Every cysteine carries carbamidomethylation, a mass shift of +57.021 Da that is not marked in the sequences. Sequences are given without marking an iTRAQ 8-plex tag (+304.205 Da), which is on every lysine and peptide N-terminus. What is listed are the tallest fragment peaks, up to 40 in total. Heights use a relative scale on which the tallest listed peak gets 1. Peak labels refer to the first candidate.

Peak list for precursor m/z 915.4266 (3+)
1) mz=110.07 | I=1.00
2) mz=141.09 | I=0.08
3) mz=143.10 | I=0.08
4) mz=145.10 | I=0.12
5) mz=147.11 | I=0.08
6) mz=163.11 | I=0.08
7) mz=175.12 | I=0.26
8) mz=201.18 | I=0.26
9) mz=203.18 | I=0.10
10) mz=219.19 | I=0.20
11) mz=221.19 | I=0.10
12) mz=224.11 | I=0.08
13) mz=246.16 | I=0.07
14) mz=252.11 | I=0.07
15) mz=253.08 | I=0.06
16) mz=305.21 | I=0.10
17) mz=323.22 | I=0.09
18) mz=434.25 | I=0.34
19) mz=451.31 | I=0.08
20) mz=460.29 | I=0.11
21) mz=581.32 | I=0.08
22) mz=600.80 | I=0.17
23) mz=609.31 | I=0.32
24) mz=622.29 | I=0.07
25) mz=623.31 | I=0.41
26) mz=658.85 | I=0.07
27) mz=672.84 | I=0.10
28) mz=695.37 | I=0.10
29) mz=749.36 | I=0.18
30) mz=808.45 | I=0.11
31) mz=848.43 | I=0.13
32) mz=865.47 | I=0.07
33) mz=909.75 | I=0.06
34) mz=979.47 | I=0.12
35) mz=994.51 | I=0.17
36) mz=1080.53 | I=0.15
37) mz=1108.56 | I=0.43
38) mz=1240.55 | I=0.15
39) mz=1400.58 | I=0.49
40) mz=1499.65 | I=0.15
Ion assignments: 110.07 (Imm-H) | 175.12 (y1) | 224.11 (int(NH-CO)) | 246.16 (y2) | 252.11 (int(NH)) | 434.25 (b1) | 581.32 (b2) | 623.31 (b9^2) | 672.84 (b10^2) | 695.37 (b4) | 749.36 (y6) | 808.45 (b5) | 848.43 (y7) | 865.47 (b6) | 909.75 (prec-NH3^3) | 979.47 (y8) | 994.51 (b7) | 1108.56 (b8) | 1240.55 (y10) | 1400.58 (y11) | 1499.65 (y12)
What it could be:
1. EFGGLGENHVCCTMVCETIAR, almost certain
Formula: C106[13C]7H182N33[15N]O37S4 | Calculated monoisotopic mass: 2743.2493 Da | Error: +3.2 ppm | Cleavages seen: 15 of 20 | Taxon: Penaeus vannamei | Observed mass: 2743.258 Da | Order not fixed by the main ion series: C12-T13, C16-I19

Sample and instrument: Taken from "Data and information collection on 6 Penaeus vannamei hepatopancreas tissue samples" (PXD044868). Organism: Penaeus vannamei. Proteolysis: trypsin. Data were collected on Q Exactive HF.